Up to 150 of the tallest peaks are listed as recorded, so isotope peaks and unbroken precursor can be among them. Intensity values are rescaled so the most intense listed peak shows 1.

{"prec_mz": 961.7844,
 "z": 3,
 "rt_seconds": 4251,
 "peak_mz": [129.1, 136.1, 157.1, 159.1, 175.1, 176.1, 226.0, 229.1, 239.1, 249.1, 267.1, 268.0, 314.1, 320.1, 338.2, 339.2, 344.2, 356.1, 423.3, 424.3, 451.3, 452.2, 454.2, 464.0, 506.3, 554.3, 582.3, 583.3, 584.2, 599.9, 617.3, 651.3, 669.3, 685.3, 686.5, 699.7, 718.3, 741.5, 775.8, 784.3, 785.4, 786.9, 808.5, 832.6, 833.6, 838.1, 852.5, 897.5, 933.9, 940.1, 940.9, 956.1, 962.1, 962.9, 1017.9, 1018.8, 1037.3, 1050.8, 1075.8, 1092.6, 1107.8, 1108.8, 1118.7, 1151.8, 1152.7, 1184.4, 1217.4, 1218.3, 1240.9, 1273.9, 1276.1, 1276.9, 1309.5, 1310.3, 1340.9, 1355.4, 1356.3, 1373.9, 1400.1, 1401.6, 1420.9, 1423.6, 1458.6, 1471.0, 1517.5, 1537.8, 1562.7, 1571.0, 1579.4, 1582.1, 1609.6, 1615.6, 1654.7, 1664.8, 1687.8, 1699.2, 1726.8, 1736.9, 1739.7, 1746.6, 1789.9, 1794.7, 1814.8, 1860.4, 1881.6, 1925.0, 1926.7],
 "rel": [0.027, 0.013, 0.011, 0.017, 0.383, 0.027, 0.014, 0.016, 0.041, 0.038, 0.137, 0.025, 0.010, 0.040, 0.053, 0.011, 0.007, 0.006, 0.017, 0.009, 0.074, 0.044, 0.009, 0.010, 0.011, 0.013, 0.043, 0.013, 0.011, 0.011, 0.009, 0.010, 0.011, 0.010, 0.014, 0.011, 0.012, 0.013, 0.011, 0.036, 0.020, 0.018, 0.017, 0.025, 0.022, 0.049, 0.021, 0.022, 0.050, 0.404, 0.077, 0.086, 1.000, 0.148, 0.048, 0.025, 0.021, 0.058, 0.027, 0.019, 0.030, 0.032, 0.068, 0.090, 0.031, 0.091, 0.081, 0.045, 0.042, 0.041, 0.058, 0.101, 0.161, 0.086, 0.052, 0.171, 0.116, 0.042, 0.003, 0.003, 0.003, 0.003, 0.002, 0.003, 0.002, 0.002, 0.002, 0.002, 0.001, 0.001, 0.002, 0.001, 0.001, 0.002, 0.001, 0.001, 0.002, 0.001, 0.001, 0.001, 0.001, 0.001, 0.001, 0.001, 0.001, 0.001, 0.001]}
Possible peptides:
* HEALMSDLSAYGSSIQALREQAQSC(diox)R, 30%
Precursor neutral mass: 2882.331 Da
Assigned peaks:
136.1  immonium Y
157.1  y1-H2O
175.1  y1
239.1  a2
249.1  b2-H2O
267.1  b2
320.1  b3-H2O
338.2  b3
423.3  a4
451.3  b4
554.3  a5
582.3  b5
583.3  b5 13C
651.3  b6-H2O
669.3  b6
784.3  b7
785.4  b7 13C
897.5  b8
956.1  precursor-H2O+++
1050.8  y19++
1151.8  y21++
1217.4  y22++
1273.9  y23++
1309.5  y24++
1355.4  b25++
1373.9  y25++

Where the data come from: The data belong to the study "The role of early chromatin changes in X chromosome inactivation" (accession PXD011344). The sample was sourced from Mus musculus. Conditions of this sample: strain: TX1072 female embryonic stem cell line or derived clone; material: embryonic stem cell nuclear extract; extract: anti-FLAG immunoprecipitation, on-bead digest. Digestion: trypsin. Instrument = Orbitrap Fusion; fragmentation = HCD. Fragments were measured at unit resolution, so match them within 0.5 m/z.